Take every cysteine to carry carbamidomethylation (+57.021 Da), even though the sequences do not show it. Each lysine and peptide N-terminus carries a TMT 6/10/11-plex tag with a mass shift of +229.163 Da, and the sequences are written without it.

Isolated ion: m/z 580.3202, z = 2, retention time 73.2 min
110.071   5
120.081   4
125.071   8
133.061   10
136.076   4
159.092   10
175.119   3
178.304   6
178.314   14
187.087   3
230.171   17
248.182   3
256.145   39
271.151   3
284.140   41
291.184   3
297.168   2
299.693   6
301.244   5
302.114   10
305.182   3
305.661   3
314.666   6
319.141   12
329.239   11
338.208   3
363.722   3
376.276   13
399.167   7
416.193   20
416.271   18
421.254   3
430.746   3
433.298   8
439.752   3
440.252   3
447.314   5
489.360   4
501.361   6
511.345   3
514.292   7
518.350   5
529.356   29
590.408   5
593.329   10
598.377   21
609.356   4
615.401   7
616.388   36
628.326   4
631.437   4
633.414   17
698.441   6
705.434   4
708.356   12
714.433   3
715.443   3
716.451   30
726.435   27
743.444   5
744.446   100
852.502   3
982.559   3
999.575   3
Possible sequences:
- VSLSQPWN: confident, 99%
Modifications: only the fixed ones
Monoisotopic mass: 1158.6236 Da
Matched intensity: 67%
Bond coverage: 7 of 7
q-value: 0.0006
Precursor neutral mass: 1158.626 Da
Interpreted peaks:
- y1, 133.061
- imm(W), 159.092
- tag ion, 230.171
- internal-PW-CO, 256.145
- internal-PW, 284.140
- a1, 301.244
- y2-NH3, 302.114
- y2, 319.141
- b1, 329.239
- y3-NH3, 399.167
- y3, 416.193
- b2, 416.271
- a3, 501.361
- b3-H2O, 511.345
- b3, 529.356
- b4-H2O, 598.377
- b4, 616.388
- a5, 716.451
- b5-H2O, 726.435
- b5, 744.446

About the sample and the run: Sample: Arabidopsis thaliana. The sample: strain: Col-4; material: seedlings; genotype: wild type; medium: half-strength Murashige and Skoog, 1% sucrose, agar; fraction: 5. Proteolysis was carried out with trypsin. The instrument in this experiment was Orbitrap Fusion Lumos; ions were fragmented by HCD.